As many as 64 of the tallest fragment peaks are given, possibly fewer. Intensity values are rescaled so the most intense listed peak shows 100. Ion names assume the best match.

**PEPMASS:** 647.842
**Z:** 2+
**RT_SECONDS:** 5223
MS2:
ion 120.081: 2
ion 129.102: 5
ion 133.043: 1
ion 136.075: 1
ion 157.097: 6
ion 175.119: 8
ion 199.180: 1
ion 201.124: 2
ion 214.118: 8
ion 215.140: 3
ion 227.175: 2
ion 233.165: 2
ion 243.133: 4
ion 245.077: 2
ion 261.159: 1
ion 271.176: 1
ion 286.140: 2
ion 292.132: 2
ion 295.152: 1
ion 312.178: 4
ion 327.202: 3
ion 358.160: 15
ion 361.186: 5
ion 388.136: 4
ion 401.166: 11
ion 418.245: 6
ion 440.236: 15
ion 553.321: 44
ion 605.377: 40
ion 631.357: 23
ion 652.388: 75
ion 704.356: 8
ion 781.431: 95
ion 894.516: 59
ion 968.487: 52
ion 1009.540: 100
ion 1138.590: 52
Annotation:
mz,ion
129.102,a1
157.097,b1
175.119,y1
215.140,int(LE-CO)
243.133,int(LE)
245.077,int(ED)
286.140,b2
295.152,y2-NH3
312.178,y2
358.160,int(EDL)
401.166,b3
440.236,y3
553.321,y4
652.388,y5
781.431,y6
894.516,y7
1009.540,y8
1138.590,y9
Leading candidate: [Carbamyl]-LEDLEVIQHR
Estimated probability: 0.85
Modified residues: carbamylation on the N-terminus
Chemical formula: C55H91N17O19
Explained intensity: 75%
Backbone bonds with an ion: 9 of 9
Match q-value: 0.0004
Order taken from the database: none

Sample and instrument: Taxonomy: Homo sapiens. Recorded for this sample: clinical group: ovarian cancer metastasis; extract: ECM enrichment, urea solubilization, trypsin digest. Protein cleavage by trypsin. Data acquired on Q Exactive.